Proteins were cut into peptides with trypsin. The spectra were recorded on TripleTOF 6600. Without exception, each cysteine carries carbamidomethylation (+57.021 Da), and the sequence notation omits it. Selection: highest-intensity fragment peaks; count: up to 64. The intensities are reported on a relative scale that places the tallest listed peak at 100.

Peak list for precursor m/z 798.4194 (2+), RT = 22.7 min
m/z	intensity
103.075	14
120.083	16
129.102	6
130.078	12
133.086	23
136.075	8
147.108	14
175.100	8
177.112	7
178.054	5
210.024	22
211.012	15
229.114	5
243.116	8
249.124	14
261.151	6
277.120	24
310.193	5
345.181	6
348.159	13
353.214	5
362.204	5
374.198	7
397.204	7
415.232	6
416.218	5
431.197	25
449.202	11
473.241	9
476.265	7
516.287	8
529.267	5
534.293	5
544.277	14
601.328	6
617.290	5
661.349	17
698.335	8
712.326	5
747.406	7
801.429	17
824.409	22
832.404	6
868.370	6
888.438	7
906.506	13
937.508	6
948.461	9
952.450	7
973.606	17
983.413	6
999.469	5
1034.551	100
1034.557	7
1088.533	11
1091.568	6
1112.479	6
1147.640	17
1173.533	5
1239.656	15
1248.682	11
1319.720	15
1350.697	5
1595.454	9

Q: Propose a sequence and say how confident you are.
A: FEATLPLYGQELSK
Chance of being right: 99%

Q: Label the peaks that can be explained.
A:
120.083 → immonium F
129.102 → y1-H2O
136.075 → immonium Y
249.124 → a2
277.120 → b2
348.159 → b3
431.197 → b4-H2O
449.202 → b4
476.265 → y4
544.277 → b5-H2O
661.349 → y6
824.409 → y7
937.508 → y8
1034.551 → y9
1147.640 → y10
1248.682 → y11
1319.720 → y12

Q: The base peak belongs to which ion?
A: Assignment for m/z 1034.551: y9, i.e. the last 9 residues (PLYGQELSK), charge 1+.

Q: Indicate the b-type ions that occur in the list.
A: b2, b3 and b4.

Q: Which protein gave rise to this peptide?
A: Aminomethyltransferase (gcvT, Q6HDT6), residues 235 to 248.

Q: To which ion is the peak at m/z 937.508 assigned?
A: The peak at m/z 937.508 is assigned to y8, which represents the last 8 residues (LYGQELSK), charge 1+.